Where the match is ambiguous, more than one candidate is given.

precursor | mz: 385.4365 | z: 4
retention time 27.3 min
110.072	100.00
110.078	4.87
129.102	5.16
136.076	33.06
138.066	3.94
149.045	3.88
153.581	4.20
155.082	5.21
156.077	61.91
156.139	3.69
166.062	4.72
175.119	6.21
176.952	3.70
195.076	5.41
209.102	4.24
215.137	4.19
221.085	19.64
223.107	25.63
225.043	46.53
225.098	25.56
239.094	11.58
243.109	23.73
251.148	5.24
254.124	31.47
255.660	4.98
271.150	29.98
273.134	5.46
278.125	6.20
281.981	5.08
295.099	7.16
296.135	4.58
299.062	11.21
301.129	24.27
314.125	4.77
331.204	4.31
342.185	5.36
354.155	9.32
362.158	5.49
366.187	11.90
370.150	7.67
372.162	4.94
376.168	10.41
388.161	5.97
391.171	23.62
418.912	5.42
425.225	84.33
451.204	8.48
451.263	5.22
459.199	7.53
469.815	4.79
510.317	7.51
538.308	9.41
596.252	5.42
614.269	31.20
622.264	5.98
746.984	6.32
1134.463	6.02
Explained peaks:
| m/z | ion |
|---|---|
| 110.072 | immonium H |
| 136.076 | immonium Y |
| 138.066 | y1-H2O+ |
| 155.082 | internal-PG |
| 156.077 | y1+ |
| 209.102 | internal-AH |
| 225.098 | y2-H2O+ |
| 243.109 | y2+ |
| 254.124 | b2-NH3+ |
| 271.150 | b2+ |
| 273.134 | internal-YH-CO |
| 278.125 | internal-AHS-H2O |
| 296.135 | internal-AHS |
| 301.129 | internal-YH |
| 362.158 | y3-H2O+ |
| 370.150 | internal-SYH-H2O |
| 376.168 | y6++ |
| 388.161 | internal-SYH |
| 425.225 | b4+ |
| 451.204 | y4+ |
| 459.199 | internal-YAHS |
| 510.317 | a5+ |
| 538.308 | b5+ |
| 596.252 | y5-H2O+ |
| 614.269 | y5+ |
Best match: NRPGLSYHYAHSH, probability 99%
Modifications: none | Theoretical neutral mass: 1537.7175 Da | Precursor mass error: -0.4 ppm | Residues whose order the peaks leave open: N1-R2, P3-G4, S6-Y7, A10-H11

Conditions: Material from Homo sapiens was analysed. Precursors were fragmented using HCD.